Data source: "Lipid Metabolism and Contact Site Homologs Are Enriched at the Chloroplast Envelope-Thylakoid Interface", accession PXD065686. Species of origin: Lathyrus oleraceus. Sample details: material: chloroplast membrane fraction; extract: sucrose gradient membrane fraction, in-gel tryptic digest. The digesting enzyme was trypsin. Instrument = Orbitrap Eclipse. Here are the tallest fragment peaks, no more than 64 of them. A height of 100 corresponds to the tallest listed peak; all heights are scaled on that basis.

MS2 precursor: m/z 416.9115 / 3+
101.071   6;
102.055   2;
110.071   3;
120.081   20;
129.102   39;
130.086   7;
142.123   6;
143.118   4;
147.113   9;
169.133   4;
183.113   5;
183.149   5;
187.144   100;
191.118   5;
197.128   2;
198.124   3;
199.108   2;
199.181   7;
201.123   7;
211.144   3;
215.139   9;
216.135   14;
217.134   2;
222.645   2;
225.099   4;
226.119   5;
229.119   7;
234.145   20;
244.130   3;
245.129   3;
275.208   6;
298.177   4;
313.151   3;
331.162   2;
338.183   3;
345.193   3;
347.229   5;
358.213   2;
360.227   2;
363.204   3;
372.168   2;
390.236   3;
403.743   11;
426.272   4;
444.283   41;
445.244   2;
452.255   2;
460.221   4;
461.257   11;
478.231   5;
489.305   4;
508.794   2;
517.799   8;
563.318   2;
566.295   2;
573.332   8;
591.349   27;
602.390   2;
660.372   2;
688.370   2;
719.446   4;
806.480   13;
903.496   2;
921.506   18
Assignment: TIIDSKFPLSK
Confidence: secure, 99%
Mods: none | Calculated monoisotopic mass: 1247.7125 Da | Mass error: +0.1 ppm | Backbone bonds with an ion: 9 of 10 | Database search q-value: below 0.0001 | Neutral mass: 1247.713 Da | Residues whose order the peaks leave open: T1-I2
Labelled peaks:
187.144  a2
444.283  y4
129.102  y1-H2O
591.349  y5
234.145  y2
120.081  immonium F
921.506  y8
216.135  y2-H2O
806.480  y7
461.257  y8^2+
403.743  y7^2+
147.113  y1
215.139  b2
517.799  y9^2+
130.086  y1-NH3
229.119  internal ID
201.123  internal LS
478.231  internal DSKF
183.149  internal PL-CO
347.229  y3
183.113  internal LS-H2O
298.177  internal PLS
719.446  y6
426.272  y4-H2O
245.129  internal FP
313.151  internal DSK-H2O
363.204  internal SKF
211.144  internal PL
345.193  internal SKF-H2O
903.496  y8-H2O
358.213  internal FPL
331.162  internal DSK
452.255  y8-H2O^2+
508.794  y9-H2O^2+
217.134  internal FP-CO
360.227  y6^2+
222.645  y4^2+
445.244  internal FPLS
197.128  b2-H2O